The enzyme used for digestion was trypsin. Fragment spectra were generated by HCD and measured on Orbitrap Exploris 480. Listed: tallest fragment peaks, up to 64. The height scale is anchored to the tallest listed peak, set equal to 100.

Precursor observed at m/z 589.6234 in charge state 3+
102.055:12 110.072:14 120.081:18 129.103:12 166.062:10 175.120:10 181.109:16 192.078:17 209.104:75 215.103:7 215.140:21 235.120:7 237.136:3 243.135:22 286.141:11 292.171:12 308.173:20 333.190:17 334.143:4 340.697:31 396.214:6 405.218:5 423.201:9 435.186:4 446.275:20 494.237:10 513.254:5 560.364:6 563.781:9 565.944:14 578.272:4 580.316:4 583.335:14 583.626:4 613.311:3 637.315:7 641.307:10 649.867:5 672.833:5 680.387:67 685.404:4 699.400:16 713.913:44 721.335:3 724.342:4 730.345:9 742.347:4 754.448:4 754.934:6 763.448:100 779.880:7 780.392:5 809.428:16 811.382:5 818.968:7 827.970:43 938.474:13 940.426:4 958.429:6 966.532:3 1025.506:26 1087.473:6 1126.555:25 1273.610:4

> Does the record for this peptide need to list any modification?
None.

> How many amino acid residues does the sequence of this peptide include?
16 residues in total.

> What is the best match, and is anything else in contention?
#1 AHVDAFTSEEPHISAR (99%)

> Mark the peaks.
Imm-E	102.055
Imm-H	110.072
Imm-F	120.081
y1	175.120
a2	181.109
b2	209.104
VD internal	215.103
PH internal	235.120
HV internal	237.136
VDA internal	286.141
y5^2+	292.171
b3	308.173
y3	333.190
DAF internal	334.143
y6^2+	340.697
y7-H2O^2+	396.214
y7^2+	405.218
b4	423.201
DAFT internal	435.186
y4	446.275
b5	494.237
y9^2+	513.254
y10^2+	563.781
y15^3+	565.944
y5	583.335
a6	613.311
y11^2+	637.315
b6	641.307
y12^2+	672.833
y6	680.387
y13-H2O^2+	721.335
b7-H2O	724.342
y13^2+	730.345
b7	742.347
y14^2+	779.880
y7	809.428
b8-H2O	811.382
y8	938.474
b9-H2O	940.426
b9	958.429
y9	1025.506
b10	1087.473
y10	1126.555
y11	1273.610